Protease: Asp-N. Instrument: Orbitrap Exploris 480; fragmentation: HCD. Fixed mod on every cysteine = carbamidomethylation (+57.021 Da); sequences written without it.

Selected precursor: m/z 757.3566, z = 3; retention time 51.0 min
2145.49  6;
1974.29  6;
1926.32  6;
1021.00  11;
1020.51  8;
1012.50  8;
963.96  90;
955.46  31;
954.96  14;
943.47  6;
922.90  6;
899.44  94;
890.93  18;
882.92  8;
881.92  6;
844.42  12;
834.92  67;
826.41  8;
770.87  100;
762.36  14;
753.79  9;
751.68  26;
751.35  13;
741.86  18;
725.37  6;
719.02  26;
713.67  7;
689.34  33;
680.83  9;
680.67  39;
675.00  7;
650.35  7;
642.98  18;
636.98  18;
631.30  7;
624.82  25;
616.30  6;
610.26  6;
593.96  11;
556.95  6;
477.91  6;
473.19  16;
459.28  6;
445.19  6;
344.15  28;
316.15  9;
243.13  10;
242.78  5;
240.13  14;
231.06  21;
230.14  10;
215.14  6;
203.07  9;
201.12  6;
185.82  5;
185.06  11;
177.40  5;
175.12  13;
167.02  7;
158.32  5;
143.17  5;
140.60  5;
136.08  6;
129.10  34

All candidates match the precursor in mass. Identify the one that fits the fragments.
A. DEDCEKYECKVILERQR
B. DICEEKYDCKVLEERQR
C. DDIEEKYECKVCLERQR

Pick C, DDIEEKYECKVCLERQR.

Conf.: near certain
Identified fragments: 136.08: Imm-Y; 175.12: y1; 203.07: a2; 215.14: int(IE-CO); 230.14: y3++; 231.06: b2; 243.13: int(IE); 316.15: a3; 344.15: b3; 445.19: a4; 459.28: y3; 473.19: b4; 616.30: y9-NH3++; 624.82: y9++; 642.98: y14+++; 680.67: y15+++; 680.83: y10-NH3++; 689.34: y10++; 719.02: y16+++; 751.35: precursor-H2O+++; 751.68: precursor-NH3+++; 762.36: y11-NH3++; 770.87: y11++; 826.41: y12-NH3++; 834.92: y12++; 844.42: y6-NH3; 890.93: y13-NH3++; 899.44: y13++; 943.47: y7-NH3; 954.96: y14-H2O++; 955.46: y14-NH3++; 963.96: y14++; 1020.51: y15++; 1021.00: y15++ iso1